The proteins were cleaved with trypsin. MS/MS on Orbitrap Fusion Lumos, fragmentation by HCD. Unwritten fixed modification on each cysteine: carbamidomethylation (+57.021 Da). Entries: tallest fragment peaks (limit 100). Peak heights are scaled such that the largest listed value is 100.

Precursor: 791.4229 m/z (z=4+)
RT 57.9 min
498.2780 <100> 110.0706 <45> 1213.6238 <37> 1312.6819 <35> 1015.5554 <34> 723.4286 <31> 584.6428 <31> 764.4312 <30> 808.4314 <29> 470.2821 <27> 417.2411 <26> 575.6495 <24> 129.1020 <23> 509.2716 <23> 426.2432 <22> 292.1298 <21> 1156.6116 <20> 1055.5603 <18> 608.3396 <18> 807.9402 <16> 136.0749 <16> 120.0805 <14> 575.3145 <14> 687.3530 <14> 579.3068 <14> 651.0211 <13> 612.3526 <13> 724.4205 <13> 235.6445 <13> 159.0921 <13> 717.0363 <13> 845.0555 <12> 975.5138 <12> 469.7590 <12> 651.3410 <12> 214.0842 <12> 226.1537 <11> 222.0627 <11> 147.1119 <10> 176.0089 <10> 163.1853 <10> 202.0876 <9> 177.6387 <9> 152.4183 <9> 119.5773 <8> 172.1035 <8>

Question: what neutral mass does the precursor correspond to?
3161.662 Da, where the mass equals 4 times (m/z − 1.00728).

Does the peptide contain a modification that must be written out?
Negative.

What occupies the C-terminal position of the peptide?
K, that is, lysine.

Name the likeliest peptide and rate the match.
- GRNGLPKQSVTYIAEHVVGTGSFGVVYQAK [99%]

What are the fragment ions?
- H immonium, 110.07
- F immonium, 120.08
- y1-H2O, 129.10
- Y immonium, 136.07
- y1, 147.11
- int(PK), 226.15
- int(YQ), 292.13
- b8-H2O++, 417.24
- b8++, 426.24
- b9++, 469.76
- a5, 470.28
- b5, 498.28
- y4, 509.27
- b16+++, 584.64
- y5, 608.34
- b12++, 651.34
- b7, 723.43
- y7, 764.43
- b15++, 807.94
- b18++, 975.51
- y10, 1055.56
- y11, 1156.61
- y12, 1213.62
- y13, 1312.68

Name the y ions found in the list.
y1, y4, y5, y7, y10, y11, y12 and y13.

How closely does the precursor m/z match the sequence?
m/z calculated: 791.4228. Resulting error: +0.1 ppm.